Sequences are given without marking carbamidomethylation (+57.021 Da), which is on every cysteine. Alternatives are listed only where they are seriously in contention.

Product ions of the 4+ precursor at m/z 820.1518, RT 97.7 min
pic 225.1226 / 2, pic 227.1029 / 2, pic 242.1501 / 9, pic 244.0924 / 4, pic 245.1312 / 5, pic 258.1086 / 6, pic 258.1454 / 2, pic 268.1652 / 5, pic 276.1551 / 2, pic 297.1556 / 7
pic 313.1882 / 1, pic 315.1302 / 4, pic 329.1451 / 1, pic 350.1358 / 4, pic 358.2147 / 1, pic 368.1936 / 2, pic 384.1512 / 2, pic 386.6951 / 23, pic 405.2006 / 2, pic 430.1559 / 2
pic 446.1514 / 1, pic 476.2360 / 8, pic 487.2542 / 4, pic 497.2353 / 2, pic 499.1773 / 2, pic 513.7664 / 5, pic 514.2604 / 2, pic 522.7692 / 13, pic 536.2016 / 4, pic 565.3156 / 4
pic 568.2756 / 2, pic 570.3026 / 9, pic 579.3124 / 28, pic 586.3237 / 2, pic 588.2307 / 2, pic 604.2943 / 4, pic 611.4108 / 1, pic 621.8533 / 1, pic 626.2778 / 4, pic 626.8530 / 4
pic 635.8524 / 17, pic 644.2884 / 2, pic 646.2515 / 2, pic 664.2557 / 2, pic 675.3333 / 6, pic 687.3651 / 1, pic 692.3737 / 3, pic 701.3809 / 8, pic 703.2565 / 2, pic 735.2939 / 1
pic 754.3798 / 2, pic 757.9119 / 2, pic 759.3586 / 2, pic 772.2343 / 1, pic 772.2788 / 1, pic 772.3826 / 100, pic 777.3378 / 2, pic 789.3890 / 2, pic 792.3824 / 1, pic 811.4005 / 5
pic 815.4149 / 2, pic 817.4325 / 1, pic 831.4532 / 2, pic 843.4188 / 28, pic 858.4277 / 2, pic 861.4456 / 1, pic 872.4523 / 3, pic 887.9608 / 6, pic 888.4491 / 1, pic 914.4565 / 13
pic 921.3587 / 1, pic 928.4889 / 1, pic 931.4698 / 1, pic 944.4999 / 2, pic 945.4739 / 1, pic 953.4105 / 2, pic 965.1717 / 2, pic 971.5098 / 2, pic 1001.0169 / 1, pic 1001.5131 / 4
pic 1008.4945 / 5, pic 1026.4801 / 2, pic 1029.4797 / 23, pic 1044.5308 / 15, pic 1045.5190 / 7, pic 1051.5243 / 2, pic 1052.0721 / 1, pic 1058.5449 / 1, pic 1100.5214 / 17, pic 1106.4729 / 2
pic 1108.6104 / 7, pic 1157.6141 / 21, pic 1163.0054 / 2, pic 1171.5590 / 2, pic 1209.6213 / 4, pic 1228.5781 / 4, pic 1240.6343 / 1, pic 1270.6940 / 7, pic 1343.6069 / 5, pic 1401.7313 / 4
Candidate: VSVGDKTQTGALIMIFDSADGAADAAPAQAEEK
Match confidence: 0.99
Elemental formula: C139H225N37O52S
Precursor error: -1.2 ppm
Matched intensity: 80%
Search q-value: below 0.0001
Taxon: Escherichia coli
Measured neutral mass: 3276.578 Da
Order taken from the database: V1-K6, T9-G10, D17-A19, E32-K33
Peaks accounted for: 242.1501 [internal-GAL]; 244.0924 [internal-ADG]; 245.1312 [internal-IM]; 258.1086 [internal-AAD]; 258.1454 [y2-H2O]; 268.1652 [b3-H2O]; 276.1551 [y2]; 297.1556 [internal-PAQ]; 315.1302 [internal-ADGA]; 329.1451 [internal-QAE]; 350.1358 [internal-FDS]; 358.2147 [internal-LIM]; 368.1936 [internal-APAQ]; 386.6951 [y7²⁺]; 405.2006 [y3]; 476.2360 [y4]; 487.2542 [b10²⁺]; 497.2353 [internal-PAQAE]; 513.7664 [b11-H2O²⁺]; 514.2604 [b11-NH3²⁺]; 522.7692 [b11²⁺]; 570.3026 [b12-H2O²⁺]; 579.3124 [b12²⁺]; 586.3237 [b6]; 604.2943 [y5]; 626.2778 [internal-PAQAEE]; 626.8530 [b13-H2O²⁺]; 635.8524 [b13²⁺]; 675.3333 [y6]; 687.3651 [b7]; 692.3737 [b14-H2O²⁺]; 701.3809 [b14²⁺]; 754.3798 [y7-H2O]; 757.9119 [b15²⁺]; 772.3826 [y7]; 815.4149 [b8]; 831.4532 [b16²⁺]; 843.4188 [y8]; 914.4565 [y9]; 1029.4797 [y10]; 1044.5308 [b11]; 1045.5190 [b21-NH3²⁺]; 1100.5214 [y11]; 1157.6141 [b12]; 1171.5590 [y12]; 1228.5781 [y13]; 1270.6940 [b13]; 1343.6069 [y14]; 1401.7313 [b14]

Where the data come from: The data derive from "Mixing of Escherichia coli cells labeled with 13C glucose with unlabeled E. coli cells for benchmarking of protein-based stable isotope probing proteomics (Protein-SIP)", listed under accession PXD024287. Organism of origin: Escherichia coli. Protease for the digest: trypsin. Fragment spectra were generated by HCD and measured on Q Exactive Plus.